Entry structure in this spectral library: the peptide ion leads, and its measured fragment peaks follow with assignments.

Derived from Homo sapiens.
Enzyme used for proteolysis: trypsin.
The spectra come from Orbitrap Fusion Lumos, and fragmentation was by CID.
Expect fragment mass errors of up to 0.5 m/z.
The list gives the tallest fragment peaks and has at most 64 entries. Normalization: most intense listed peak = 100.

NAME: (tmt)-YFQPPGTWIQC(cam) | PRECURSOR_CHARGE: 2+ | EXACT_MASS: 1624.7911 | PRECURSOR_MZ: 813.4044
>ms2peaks
668.40 100 (b3)
958.55 87 (y8)
789.49 79
1319.77 41 (b9)
1206.72 21 (b8)
1020.65 17 (b7)
723.93 12
804.44 12 (prec-H2O^2)
732.93 11
660.40 10
861.48 10 (y7)
780.52 10
307.12 9 (y2)
606.29 9 (y4)
1447.78 9 (b10)
1086.57 8 (y9)
594.79 8
540.36 8 (b2)
576.05 8
783.41 7
715.41 7
289.14 7 (y2-H2O)
1150.58 6
420.21 6 (y3)
591.08 6
1151.64 6
940.50 5 (y8-H2O)
521.02 5
732.15 5
795.52 5
959.54 5 (y8 iso1)
395.26 5
603.85 5
1577.80 4
290.09 4
471.30 4
884.38 4
765.49 4 (b4)
885.64 3
704.45 3
393.25 3 (b1)
667.57 3
801.69 3
797.07 3
919.55 3 (b6)
775.40 3
941.58 2 (y8-H2O iso1)
782.43 2
793.02 2
957.91 2
1053.31 2
741.41 2
724.67 2
611.56 2
843.68 2
700.87 2
693.17 2
1233.64 2 (y10)
791.75 2
1301.80 2 (b9-H2O)
608.00 2
555.62 2
710.67 2
987.55 2
Match confidence: very high

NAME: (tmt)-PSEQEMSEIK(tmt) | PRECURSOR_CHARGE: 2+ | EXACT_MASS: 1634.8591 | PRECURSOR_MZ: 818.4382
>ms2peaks
1147.61 100 (b8)
1478.77 94
1477.78 90
809.61 79 (prec-H2O^2)
1260.67 78 (b9)
800.43 77 (b5)
1406.74 73
489.38 73 (y2)
1481.79 71
376.29 63 (y1)
1093.61 58 (y7)
1480.78 58
543.32 56 (b3)
836.53 48 (y5)
705.48 47 (y4)
1479.76 46
786.47 43
931.53 42 (b6)
965.54 34 (y6)
671.43 31 (b4)
618.38 25 (y3)
1460.77 21
1018.58 20 (b7)
1463.77 20
739.63 20
1222.63 19 (y8)
801.45 18 (b5 iso1)
1309.67 16 (y9)
1278.64 15
1076.60 15 (y7-NH3)
1129.56 15 (b8-H2O)
515.35 14 (a3)
1461.74 14
719.52 13
782.47 13 (b5-H2O)
775.52 12
803.39 12
414.31 12 (b2)
772.50 11
1119.49 11
740.76 11
1148.68 11 (b8 iso1)
741.48 10
796.49 10
386.24 9 (a2)
1103.68 9
930.62 8
1232.67 8 (a9)
1261.51 8 (b9 iso1)
790.53 8
787.24 8
1075.66 8 (y7-H2O)
947.59 8 (y6-H2O)
990.41 7
748.63 7
643.40 7 (a4)
725.47 7
730.50 7
1000.56 7 (b7-H2O)
718.39 7
795.53 7
754.37 7
1204.67 6 (y8-H2O)
760.47 6
Match confidence: very high